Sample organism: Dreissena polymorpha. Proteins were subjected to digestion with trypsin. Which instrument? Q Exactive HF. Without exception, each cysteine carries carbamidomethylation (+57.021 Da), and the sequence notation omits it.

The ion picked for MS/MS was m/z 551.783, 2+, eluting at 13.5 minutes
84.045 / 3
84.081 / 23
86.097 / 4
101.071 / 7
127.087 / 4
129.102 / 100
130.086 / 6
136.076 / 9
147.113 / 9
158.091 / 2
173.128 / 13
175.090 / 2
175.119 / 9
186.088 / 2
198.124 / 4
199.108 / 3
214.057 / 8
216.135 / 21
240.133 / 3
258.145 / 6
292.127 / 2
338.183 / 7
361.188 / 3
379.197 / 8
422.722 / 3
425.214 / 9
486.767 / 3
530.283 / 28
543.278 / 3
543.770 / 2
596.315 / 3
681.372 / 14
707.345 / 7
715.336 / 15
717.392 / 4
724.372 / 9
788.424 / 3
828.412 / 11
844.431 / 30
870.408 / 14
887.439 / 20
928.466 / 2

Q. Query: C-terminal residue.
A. R, that is, arginine.

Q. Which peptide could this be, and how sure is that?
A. SKYQK[Carbamyl]SYR
Estimated probability: 0.90

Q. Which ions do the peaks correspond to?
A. Q-NH3 immonium at 84.045 | K-NH3 immonium at 84.081 | Q immonium at 101.071 | Y immonium at 136.076 | y1-NH3 at 158.091 | y1 at 175.119 | b2-H2O at 198.124 | b2-NH3 at 199.108 | b2 at 216.135 | y2 at 338.183 | b3-H2O at 361.188 | b3 at 379.197 | y3 at 425.214 | precursor-NH3²⁺ at 543.278 | y4 at 596.315 | y5-NH3 at 707.345 | y5 at 724.372 | y6-NH3 at 870.408 | y6 at 887.439